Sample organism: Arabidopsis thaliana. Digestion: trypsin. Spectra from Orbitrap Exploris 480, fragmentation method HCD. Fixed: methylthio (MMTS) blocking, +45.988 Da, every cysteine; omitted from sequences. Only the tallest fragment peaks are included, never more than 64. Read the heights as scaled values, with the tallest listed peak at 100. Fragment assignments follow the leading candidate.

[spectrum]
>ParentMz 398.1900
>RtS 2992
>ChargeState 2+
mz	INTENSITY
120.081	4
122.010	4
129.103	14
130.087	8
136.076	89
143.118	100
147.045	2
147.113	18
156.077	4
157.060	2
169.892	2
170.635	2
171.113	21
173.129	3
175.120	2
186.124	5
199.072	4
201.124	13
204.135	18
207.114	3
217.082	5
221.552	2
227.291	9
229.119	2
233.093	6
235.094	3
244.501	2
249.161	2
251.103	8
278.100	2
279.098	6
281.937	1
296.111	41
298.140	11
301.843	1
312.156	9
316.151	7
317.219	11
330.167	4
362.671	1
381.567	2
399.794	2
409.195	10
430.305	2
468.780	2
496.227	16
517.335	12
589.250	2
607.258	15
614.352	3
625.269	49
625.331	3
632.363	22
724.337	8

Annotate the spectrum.
y1 +K 147.113; y2 +C 296.111; y3 +L 409.195; y4 +S 496.227; y5 +E 625.269; y6 +V 724.337; y6++ 362.671; b2 +AV 171.113; y1-H2O 129.103; y1-NH3 130.087; y2-H2O 278.100; y5-H2O 607.258; a2 143.118; internal SL-CO 173.129; internal ES-H2O 199.072; internal SL 201.124; internal ES 217.082; internal VE 229.119; internal VES-H2O 298.140; internal ESL-H2O 312.156; internal VES 316.151; internal ESL 330.167

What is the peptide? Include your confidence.
AVESLCK, fairly high, 90%; AVESCLK, very low, 10%
The evidence is split between these peptides.

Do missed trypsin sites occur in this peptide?
Missed cleavages: none.

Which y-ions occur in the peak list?
y1, y2, y3, y4, y5 and y6.

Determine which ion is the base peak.
m/z 143.118 is a2: the first 2 residues (AV), charge 1+, minus CO.

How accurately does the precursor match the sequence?
With a calculated m/z of 398.1906, the error comes to -1.5 ppm.